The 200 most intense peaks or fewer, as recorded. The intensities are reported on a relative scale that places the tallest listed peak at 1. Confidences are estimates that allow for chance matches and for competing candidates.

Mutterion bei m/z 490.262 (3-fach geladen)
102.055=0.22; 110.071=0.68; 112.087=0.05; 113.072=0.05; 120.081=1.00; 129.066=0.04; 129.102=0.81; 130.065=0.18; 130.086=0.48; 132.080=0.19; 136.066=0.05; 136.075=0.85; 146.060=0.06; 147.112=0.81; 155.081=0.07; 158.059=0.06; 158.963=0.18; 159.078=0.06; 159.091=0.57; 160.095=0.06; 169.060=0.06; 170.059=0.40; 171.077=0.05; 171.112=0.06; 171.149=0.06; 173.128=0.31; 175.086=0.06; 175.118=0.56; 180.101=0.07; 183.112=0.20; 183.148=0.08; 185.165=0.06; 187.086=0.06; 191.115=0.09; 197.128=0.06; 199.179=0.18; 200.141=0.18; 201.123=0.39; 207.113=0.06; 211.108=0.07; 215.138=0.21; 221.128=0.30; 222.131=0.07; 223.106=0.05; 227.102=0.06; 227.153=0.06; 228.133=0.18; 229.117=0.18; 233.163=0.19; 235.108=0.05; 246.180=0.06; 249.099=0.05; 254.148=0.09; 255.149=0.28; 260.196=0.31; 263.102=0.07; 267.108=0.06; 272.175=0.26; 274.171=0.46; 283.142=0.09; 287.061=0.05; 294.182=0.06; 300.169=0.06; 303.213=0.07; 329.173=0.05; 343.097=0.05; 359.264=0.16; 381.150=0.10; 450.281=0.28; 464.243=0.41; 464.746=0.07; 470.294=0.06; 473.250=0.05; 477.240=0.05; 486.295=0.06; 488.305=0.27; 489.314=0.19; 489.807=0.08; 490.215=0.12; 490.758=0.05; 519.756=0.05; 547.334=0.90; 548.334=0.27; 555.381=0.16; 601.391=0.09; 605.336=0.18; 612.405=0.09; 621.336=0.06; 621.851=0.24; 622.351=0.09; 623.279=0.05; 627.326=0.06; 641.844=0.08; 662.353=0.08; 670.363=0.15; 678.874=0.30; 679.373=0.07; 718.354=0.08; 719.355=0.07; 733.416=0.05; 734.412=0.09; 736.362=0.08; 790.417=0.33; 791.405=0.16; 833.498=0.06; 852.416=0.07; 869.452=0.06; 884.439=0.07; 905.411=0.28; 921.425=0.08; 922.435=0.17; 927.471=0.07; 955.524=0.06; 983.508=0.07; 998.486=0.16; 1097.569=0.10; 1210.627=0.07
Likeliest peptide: WLLEHGADPFKR - 99%
PTMs: none
Molecular formula: C69H101N19O17
Theoretical neutral mass: 1467.7623 Da
Species: Saccharomyces cerevisiae
Observed mass: 1467.764 Da
Residues whose order the peaks leave open: L3-E4, G6-A7
Labelled peaks: 102.055 -> immonium E, 110.071 -> immonium H, 112.087 -> immonium R-NH3, 120.081 -> immonium F, 159.091 -> immonium W, 160.095 -> immonium W isotope, 175.118 -> y(1), 272.175 -> a(2), 274.171 -> y(4) 2+, 300.169 -> b(2), 303.213 -> y(2), 381.150 -> internal-HGAD, 450.281 -> y(3), 464.243 -> y(8) 2+, 464.746 -> y(8) 2+ isotope, 519.756 -> y(9)-H2O 2+, 547.334 -> y(4), 548.334 -> y(4) isotope, 641.844 -> y(11) 2+, 662.353 -> y(5), 718.354 -> b(6)-H2O, 719.355 -> b(6)-H2O isotope, 790.417 -> y(7), 922.435 -> b(8), 927.471 -> y(8)

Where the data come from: organism=Saccharomyces cerevisiae. The protease used was trypsin. Note that the instrument was Q Exactive.